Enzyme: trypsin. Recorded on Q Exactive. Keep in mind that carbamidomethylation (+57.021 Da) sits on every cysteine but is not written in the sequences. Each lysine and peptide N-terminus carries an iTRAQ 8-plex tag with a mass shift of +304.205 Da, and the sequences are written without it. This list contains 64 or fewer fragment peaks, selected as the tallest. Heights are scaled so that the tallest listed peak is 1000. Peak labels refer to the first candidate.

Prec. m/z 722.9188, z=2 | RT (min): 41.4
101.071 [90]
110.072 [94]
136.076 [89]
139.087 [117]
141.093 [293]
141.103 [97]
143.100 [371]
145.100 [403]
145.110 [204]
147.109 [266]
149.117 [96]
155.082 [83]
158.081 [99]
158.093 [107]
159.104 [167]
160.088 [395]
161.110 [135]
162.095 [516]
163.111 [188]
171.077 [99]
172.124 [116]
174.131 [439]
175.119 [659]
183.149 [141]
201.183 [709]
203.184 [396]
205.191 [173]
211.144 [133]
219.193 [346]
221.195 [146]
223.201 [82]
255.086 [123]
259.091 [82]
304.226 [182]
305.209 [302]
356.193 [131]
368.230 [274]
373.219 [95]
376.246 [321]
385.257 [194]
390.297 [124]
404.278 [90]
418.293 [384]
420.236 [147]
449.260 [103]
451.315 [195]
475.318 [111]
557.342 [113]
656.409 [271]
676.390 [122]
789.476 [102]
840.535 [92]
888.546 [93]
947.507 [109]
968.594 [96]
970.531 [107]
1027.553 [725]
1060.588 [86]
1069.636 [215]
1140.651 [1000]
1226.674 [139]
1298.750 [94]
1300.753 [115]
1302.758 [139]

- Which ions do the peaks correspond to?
  101.07 immonium Q
158.09 y1-NH3
175.12 y1
368.23 y3-NH3
385.26 y3
390.30 a1
418.29 b1
475.32 b2
656.41 y6
947.51 b7
970.53 y9
1027.55 y10
1060.59 b8

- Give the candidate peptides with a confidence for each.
  1) IGGQESALPLR (confident)

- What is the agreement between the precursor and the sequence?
  Referenced to the computed m/z of 722.9249, the error is -8.4 ppm.